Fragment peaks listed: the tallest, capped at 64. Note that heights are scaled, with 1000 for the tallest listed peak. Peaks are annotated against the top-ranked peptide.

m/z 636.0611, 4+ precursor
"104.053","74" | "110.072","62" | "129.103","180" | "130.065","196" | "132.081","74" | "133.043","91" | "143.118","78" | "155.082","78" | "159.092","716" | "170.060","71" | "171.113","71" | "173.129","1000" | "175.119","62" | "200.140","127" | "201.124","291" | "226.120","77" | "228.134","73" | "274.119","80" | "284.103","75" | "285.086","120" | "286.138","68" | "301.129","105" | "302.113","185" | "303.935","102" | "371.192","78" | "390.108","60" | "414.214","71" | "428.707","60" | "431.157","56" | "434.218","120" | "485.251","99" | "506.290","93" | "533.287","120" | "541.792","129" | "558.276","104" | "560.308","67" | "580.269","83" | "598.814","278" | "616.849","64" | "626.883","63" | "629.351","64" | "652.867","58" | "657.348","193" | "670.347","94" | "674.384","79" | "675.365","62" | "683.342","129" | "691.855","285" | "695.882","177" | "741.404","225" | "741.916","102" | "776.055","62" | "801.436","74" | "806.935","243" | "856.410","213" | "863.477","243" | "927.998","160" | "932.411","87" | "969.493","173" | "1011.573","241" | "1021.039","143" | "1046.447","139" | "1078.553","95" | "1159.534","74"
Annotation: 175.119 = y1, 434.218 = y3, 533.287 = y4, 670.347 = y5, 371.192 = y6++, 856.410 = y7, 428.707 = y7++, 286.138 = y7+++, 969.493 = y8, 485.251 = y8++, 541.792 = y9++, 598.814 = y10++, 691.855 = y11++, 558.276 = b5, 657.348 = b6, 932.411 = b8, 1046.447 = b9, 1159.534 = b10, 580.269 = b10++, 683.342 = y11-NH3++, 629.351 = a6, 390.108 = int C(+57.02)DN, 414.214 = int NLW, 110.072 = imm(H), 133.043 = imm(C(cam)), 159.092 = imm(W)
Assignment: GRWGTVC(+57.02)DNLWNLLDAHVVC(+57.02)R
Probability correct: 0.99
Other possibilities: none found
Modified residues: carbamidomethylation on C7 and carbamidomethylation on C20 | Formula: C110H169N35O31S2 | Precursor error: -0.5 ppm | Matched intensity: 41% | Backbone bonds with an ion: 14 of 20 | Species: Mus musculus | Residues the ladder does not order: G1-T5, C7-D8, V19-C20

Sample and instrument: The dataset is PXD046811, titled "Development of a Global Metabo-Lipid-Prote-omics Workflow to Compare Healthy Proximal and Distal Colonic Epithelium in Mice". The sample comes from Mus musculus. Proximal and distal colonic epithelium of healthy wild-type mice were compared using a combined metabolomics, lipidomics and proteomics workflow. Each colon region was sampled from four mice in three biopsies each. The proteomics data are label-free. Sample details: genotype: wild type; health: healthy. Digestion protease: trypsin. The mass spectrometer used was Q Exactive HF-X, with HCD as the fragmentation method.